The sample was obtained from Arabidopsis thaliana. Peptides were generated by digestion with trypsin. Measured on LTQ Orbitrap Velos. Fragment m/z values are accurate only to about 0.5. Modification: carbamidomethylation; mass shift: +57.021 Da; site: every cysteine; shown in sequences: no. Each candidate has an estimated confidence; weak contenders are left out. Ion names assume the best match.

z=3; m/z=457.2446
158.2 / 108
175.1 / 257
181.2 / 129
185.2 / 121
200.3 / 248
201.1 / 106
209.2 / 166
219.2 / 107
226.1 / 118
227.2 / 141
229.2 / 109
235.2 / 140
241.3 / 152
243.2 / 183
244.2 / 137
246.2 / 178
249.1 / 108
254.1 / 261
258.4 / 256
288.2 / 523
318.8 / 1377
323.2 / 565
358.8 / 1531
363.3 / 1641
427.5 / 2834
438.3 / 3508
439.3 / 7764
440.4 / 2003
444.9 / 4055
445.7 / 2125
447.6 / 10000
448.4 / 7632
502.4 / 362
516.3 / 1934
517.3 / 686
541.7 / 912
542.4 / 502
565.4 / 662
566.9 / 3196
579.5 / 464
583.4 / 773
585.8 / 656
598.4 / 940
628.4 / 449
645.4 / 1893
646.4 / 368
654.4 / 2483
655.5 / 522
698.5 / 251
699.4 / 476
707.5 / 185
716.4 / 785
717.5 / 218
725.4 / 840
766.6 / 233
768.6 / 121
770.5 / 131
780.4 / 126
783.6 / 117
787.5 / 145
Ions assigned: y1 = 175.1, y2 = 288.2, y4 = 516.3, y5 = 645.4, y5++ = 323.2, y6 = 716.4, y6++ = 358.8, b3++ = 200.3, b5 = 583.4, b6 = 654.4, b7 = 725.4, b7++ = 363.3, b8++ = 427.5, y5-NH3 = 628.4, y6-NH3 = 699.4, b5-H2O = 565.4, b6-H2O++ = 318.8, b10++ or y10-H2O++ = 541.7, b11++ or y11-H2O++ = 598.4, y4 iso1 = 517.3, y5 iso1 = 646.4, b6 iso1 = 655.5, y6 iso1 = 717.5
Sequence: RLEPSAAENNLR [99%]
PTMs: none
Formula: C56H96N20O20
Monoisotopic mass: 1368.7110 Da
Precursor mass error: +0.7 ppm
Share of listed intensity explained: 33%
Cleavages seen: 7 of 11
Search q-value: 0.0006
Taxon: Arabidopsis thaliana
Measured neutral mass: 1368.712 Da
Stretches of unproven order: R1-E3, P4-S5